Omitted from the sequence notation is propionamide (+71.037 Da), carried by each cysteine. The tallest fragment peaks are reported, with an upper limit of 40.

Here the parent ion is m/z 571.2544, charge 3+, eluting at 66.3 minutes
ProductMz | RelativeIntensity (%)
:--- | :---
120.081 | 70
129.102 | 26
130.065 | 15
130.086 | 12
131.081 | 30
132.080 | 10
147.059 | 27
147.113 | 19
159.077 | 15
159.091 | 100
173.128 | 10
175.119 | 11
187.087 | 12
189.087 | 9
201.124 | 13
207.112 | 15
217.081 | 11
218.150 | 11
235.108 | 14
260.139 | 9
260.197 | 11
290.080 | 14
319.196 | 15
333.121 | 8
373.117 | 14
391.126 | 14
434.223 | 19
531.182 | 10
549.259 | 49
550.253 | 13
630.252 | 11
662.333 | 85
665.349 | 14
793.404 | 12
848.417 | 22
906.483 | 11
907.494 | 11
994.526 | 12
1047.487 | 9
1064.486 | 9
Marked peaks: 147.113 [y1 +K], 218.150 [y2 +A], 319.196 [y3 +T], 434.223 [y4 +D], 549.259 [y5 +D], 662.333 [y6 +L], 848.417 [y7 +W], 1064.486 [y9 +DT], 159.077 [b2 +SA], 333.121 [b3 +C], 129.102 [y1-H2O], 130.086 [y1-NH3], 201.124 [y2-NH3], 531.182 [b5-H2O], 630.252 [b6-H2O], 131.081 [a2], 189.087 [int(DT-CO)], 217.081 [int(DT)], 290.080 [int(CD)], 373.117 [int(CDT-H2O)], 391.126 [int(CDT)], 159.091 [W immonium]
Proposed sequence: SACDTVDTWLDDTAK
Confidence: very strong, 99%
Mods: only the fixed ones | Mass error: +0.4 ppm | Matched intensity: 64% | Bonds covered: 10 of 14 | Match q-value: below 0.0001 | Protein: Cytoplasmic dynein 1 heavy chain 1 (DYNC1H1, E1BDX8) | Observed mass: 1710.741 Da | Residues the ladder does not order: S1-A2, D4-V6, D7-T8

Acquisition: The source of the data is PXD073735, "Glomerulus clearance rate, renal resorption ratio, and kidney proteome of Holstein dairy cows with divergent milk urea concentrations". Sample source (organism): Bos taurus. Kidney cortex and medulla powder was lysed, separated by SDS-PAGE, and each lane cut into 10 slices for in-gel trypsin digestion. Peptides were run on EASY-nLC 1200 C18 nanoLC with a Q Exactive HF Orbitrap; slice data merged per animal. Sample details: strain: German Holstein; material: kidney cortex and medulla; medium: total mixed ration, 15% crude protein. The protein sample was treated with trypsin for digestion. Acquisition was done on Q Exactive HF.